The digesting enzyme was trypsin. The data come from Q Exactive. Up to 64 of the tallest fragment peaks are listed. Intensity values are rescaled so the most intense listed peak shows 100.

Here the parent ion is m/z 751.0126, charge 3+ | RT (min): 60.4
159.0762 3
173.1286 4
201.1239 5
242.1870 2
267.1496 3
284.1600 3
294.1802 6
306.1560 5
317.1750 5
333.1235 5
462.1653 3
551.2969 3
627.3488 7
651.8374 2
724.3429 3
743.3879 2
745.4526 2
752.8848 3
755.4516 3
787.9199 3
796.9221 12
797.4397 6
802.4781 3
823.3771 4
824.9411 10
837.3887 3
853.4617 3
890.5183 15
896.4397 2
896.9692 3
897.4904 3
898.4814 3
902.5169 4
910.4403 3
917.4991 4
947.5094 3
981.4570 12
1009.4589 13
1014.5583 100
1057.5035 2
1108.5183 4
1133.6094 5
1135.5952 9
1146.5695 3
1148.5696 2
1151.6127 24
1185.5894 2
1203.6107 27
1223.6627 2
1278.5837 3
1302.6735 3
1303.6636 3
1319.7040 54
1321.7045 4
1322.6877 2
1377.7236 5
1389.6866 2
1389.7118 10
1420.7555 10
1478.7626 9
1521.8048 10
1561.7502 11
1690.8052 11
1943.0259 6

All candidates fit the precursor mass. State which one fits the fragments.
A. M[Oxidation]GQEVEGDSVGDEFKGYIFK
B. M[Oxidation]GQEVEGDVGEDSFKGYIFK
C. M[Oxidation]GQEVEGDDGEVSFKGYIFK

Option A. Matches (b and y ions) = 13 for A, 9 for B and 9 for C.

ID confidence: near certain, 99%
Fragment matches: 294.1802 [y2 +FK]; 627.3488 [y5 +GYI]; 755.4516 [y6 +K]; 902.5169 [y7 +F]; 1146.5695 [y9 +DE]; 1203.6107 [y10 +G]; 1302.6735 [y11 +V]; 651.8374 [y11(2+)]; 1389.7118 [y12 +S]; 1561.7502 [y14 +GD]; 1690.8052 [y15 +E]; 333.1235 [b3 +M[Oxidation]GQ]; 462.1653 [b4 +E]; 1185.5894 [y10-H2O]; 837.3887 [y15-NH3(2+)]